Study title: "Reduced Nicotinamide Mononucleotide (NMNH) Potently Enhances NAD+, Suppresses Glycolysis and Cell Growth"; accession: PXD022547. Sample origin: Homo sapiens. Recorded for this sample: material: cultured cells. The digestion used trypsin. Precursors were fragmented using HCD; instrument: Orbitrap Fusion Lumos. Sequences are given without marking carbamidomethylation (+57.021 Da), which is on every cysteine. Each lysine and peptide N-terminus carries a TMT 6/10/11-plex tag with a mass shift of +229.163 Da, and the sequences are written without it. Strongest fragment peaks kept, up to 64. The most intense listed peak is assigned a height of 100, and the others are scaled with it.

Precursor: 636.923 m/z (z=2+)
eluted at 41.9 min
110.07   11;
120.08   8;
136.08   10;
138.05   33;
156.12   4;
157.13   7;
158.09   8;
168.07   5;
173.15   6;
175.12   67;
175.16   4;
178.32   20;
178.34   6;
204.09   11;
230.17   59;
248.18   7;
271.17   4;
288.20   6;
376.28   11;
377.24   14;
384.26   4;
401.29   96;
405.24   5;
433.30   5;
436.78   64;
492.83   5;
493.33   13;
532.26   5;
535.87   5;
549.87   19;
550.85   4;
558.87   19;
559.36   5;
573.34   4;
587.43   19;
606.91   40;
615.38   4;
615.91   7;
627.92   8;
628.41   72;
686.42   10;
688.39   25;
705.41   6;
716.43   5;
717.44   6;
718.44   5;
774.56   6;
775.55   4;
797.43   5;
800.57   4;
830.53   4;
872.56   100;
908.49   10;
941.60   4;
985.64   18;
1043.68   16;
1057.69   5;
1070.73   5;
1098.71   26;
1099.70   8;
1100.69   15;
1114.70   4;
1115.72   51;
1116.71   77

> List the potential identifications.
KIGDILR (very likely, 90%)

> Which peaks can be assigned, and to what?
b(4) 872.56
y(3) 401.29
parent-NH3 2+ 628.41
y(1) 175.12
b(4) 2+ 436.78
whole tag 230.17
b(1) 587.43
b(6) 2+ 549.87
b(5) 985.64
b(5) 2+ 493.33
y(6) 686.42
parent-H2O 2+ 627.92
y(1)-NH3 158.09
y(2) 288.20
y(2)-NH3 271.17
y(5) 573.34
y(3)-NH3 384.26

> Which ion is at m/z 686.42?
That peak, m/z 686.42, is y(6): the last 6 residues (IGDILR), charge 1+.

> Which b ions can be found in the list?
b1, b4, b5 and b6.

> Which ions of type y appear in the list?
y1, y2, y3, y5 and y6.

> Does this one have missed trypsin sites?
Yes, 1: after K1.